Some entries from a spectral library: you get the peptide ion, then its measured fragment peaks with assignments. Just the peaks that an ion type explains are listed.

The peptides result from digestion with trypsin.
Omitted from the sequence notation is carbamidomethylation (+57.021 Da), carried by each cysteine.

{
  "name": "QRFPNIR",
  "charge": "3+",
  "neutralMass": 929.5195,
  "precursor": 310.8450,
  "peaks": [[120.080, 11, "imm(F)"], [175.121, 15, "y(1)"], [268.139, 25, "b(2)-NH3"], [288.208, 20, "y(2)"], [304.848, 31, "p-H2O^3+"], [385.215, 22, "y(3)-NH3"], [393.228, 100, "y(6)-NH3^2+"], [402.237, 24, "y(3)"], [415.215, 61, "b(3)-NH3"], [432.233, 15, "b(3)"], [482.276, 8, "y(4)-NH3"], [499.300, 21, "y(4)"], [646.357, 5, "y(5)"]]
}
Probability correct: 0.99

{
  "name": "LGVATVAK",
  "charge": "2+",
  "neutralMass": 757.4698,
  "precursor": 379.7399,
  "peaks": [[143.122, 6, "a(2)"], [171.113, 12, "b(2)"], [218.146, 4, "y(2)"], [270.177, 4, "b(3)"], [317.215, 5, "y(3)"], [418.259, 12, "y(4)"], [471.310, 4, "y(5)-H2O"], [489.306, 33, "y(5)"], [588.375, 38, "y(6)"], [627.366, 2, "y(7)-H2O"], [645.395, 86, "y(7)"], [758.476, 100, "p"]]
}
Probability correct: 0.99

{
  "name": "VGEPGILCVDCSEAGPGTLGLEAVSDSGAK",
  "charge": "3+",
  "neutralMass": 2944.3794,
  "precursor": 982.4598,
  "peaks": [[218.156, 13, "y(2)"], [275.168, 19, "y(3)"], [362.209, 38, "y(4)"], [477.223, 19, "y(5)"], [553.301, 69, "b(6)"], [564.253, 69, "y(6)"], [648.376, 19, "b(7)-H2O"], [663.297, 25, "y(7)"], [666.360, 26, "b(7)"], [692.349, 25, "y(15)-H2O^2+"], [701.363, 44, "y(15)^2+"], [734.344, 19, "y(8)"], [845.429, 19, "y(9)-H2O"], [863.407, 50, "y(9)"], [976.522, 19, "y(10)"], [1033.515, 100, "y(11)"], [1146.587, 25, "y(12)"], [1247.621, 13, "y(13)"], [1304.631, 39, "y(14)"], [1401.703, 25, "y(15)"], [1487.628, 31, "b(14)"]]
}
Probability correct: 0.99

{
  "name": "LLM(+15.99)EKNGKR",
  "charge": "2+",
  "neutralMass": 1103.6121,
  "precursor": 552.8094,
  "peaks": [[199.179, 12, "a(2)"], [227.171, 22, "b(2)"], [346.210, 9, "a(3)"], [360.225, 14, "y(3)"], [374.211, 17, "b(3)"], [439.728, 15, "y(7)^2+"], [474.282, 13, "y(4)"], [496.275, 20, "y(8)^2+"], [543.828, 15, "p-H2O^2+"], [631.345, 23, "b(5)"], [731.411, 46, "y(6)"], [814.439, 24, "y(7)-CH4SO"], [878.440, 42, "y(7)"], [991.538, 7, "y(8)"], [1104.606, 100, "p"]]
}
Probability correct: 0.99